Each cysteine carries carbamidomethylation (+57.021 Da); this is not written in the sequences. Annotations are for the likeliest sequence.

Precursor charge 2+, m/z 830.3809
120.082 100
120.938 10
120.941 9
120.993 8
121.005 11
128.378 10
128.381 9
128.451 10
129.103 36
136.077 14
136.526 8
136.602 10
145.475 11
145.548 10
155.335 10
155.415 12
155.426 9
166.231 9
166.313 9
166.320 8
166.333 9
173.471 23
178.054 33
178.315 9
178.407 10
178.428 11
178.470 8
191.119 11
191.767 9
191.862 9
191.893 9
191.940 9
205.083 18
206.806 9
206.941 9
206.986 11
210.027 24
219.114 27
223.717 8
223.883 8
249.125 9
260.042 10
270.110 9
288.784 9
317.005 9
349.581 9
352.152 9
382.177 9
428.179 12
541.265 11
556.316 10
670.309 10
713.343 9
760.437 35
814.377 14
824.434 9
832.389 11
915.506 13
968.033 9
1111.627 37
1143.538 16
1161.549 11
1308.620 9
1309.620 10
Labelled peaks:
| m/z | ion |
|---|---|
| 205.083 | y2 +AD |
| 352.152 | y3 +F |
| 832.389 | b7 |
| 1161.549 | b10 +IES |
| 1308.620 | b11 +F |
| 814.377 | b7-H2O |
| 1143.538 | b10-H2O |
| 249.125 | a2 |
| 382.177 | SFF internal |
| 428.179 | PSNE internal |
| 541.265 | PSNEI internal |
| 670.309 | PSNEIE internal |
| 120.082 | immonium F |
| 1309.620 | b11 isotope |
Putative peptide: EFKPSNEIESFFAD - likely, 80%; alternatively other - unlikely, 20%
Neutral mass: 1658.747 Da

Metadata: Biological source: Candidatus Kuenenia stuttgartensis. Experimental condition: run type: fraction series; strain: CSTR1; material: cell extract; extract: size exclusion fraction F3 (0.5 mL); fraction: F3. The sample was digested using trypsin. Recorded with HCD fragmentation (instrument: Orbitrap Fusion).